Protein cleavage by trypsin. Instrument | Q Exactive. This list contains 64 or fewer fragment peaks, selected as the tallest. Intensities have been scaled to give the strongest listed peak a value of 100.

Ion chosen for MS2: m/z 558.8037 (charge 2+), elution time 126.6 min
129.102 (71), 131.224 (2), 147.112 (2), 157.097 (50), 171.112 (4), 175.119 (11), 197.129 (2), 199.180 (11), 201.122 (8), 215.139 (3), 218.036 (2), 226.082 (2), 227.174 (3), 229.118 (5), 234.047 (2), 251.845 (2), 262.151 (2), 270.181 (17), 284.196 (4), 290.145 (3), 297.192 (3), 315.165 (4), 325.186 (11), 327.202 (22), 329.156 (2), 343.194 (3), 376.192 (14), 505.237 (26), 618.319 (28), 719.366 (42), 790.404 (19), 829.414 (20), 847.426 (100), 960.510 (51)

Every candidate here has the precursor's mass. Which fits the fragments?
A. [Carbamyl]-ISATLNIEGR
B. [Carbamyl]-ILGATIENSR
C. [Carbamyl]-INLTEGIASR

[Carbamyl]-ILGATIENSR, listed as B. Tally of matched b and y ions: 4 for A, 12 for B and 4 for C.

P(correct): 0.85
Peak identities: 129.10 [a1], 157.10 [b1], 171.11 [int. LG], 175.12 [y1], 197.13 [int. TI-H2O], 215.14 [int. TI], 262.15 [y2], 270.18 [b2], 327.20 [b3], 343.19 [int. LGAT], 376.19 [y3], 505.24 [y4], 618.32 [y5], 719.37 [y6], 790.40 [y7], 829.41 [y8-H2O], 847.43 [y8], 960.51 [y9]